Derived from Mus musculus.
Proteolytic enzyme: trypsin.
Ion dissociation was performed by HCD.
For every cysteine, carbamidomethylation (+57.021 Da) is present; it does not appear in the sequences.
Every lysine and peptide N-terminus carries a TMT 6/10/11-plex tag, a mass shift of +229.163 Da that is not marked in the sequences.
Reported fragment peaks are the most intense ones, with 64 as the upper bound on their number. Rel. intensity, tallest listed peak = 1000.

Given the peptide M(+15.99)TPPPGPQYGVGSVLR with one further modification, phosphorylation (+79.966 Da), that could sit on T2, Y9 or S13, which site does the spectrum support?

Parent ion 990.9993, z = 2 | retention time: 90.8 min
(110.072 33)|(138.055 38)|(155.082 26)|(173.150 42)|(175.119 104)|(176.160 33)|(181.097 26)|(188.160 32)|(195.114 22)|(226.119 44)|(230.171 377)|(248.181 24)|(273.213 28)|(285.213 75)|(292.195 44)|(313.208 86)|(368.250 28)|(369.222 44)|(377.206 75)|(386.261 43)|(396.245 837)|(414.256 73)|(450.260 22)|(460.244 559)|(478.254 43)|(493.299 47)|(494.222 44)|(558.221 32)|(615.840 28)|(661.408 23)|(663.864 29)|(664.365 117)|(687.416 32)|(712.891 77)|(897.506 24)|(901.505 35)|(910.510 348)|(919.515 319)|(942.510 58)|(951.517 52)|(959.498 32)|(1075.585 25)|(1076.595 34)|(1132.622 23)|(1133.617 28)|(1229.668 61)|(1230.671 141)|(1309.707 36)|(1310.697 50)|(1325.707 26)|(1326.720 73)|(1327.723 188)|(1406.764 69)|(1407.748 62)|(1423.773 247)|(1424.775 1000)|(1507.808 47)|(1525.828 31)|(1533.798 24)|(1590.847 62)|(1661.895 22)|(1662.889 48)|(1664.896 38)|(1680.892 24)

Putting the modification on T2 matches y12+ at 1229.668, y13+ at 1326.720 and y14+ at 1423.773; putting it on Y9 does not. With the modification on T2 there is a fit to y12+ at 1229.668, y13+ at 1326.720 and y14+ at 1423.773; with it on S13 there is not. The modification sits at T2, so the peptide is M(+15.99)T(+79.97)PPPGPQYGVGSVLR.

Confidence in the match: 99%
Assignments: y1+ at 175.119, tag ion at 230.171, b1+ at 377.206, b2-H3PO4+ at 460.244, b2-CH4SO+ at 494.222, b2+ at 558.221, y13++ at 663.864, y7+ at 687.416, y10+ at 1075.585, y11+ at 1132.622, y11+ 13C at 1133.617, y12+ at 1229.668, y13+ at 1326.720, y14+ at 1423.773